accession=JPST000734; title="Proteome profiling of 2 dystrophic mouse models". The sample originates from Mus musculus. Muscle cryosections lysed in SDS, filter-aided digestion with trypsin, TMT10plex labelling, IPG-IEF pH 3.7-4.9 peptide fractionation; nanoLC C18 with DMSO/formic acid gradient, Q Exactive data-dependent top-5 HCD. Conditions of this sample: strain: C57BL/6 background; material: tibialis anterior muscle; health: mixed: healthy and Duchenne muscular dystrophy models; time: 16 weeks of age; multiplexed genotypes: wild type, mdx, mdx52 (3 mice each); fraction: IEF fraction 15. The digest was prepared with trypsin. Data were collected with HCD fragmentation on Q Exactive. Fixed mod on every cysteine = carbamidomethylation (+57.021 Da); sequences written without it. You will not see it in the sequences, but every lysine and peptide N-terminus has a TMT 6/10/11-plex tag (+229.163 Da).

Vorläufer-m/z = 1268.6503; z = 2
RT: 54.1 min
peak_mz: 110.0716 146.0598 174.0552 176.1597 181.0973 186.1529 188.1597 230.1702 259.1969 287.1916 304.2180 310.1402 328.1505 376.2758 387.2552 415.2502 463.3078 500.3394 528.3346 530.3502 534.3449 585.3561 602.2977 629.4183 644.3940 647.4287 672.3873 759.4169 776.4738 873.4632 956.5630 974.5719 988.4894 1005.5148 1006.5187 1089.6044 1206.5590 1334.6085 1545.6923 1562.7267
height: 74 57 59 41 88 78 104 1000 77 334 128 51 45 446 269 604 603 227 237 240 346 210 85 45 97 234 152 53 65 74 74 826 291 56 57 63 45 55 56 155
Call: GQLGSSNDW(diox)QLDPTELASK [0.90]
Modified residues: dioxidation on W9
Chemical formula: C103[13C]8H176N26[15N]2O39
Cleavages seen: 17 of 18
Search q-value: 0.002
Stretches of unproven order: P13-T14
Assignments:
  376.2758 y1+
  463.3078 y2+
  534.3449 y3+
  647.4287 y4+
  776.4738 y5+
  974.5719 y7+
  1089.6044 y8+
  287.1916 b1+
  415.2502 b2+
  528.3346 b3+
  585.3561 b4+
  672.3873 b5+
  759.4169 b6+
  873.4632 b7+
  988.4894 b8+
  1206.5590 b9+
  1334.6085 b10+
  1562.7267 b12+
  629.4183 y4-H2O+
  956.5630 y7-H2O+
  1545.6923 b12-NH3+
  259.1969 a1+
  387.2552 a2+
  500.3394 a3+
  644.3940 a5+
  310.1402 int(PTE-H2O)
  328.1505 int(PTE)
  230.1702 intact tag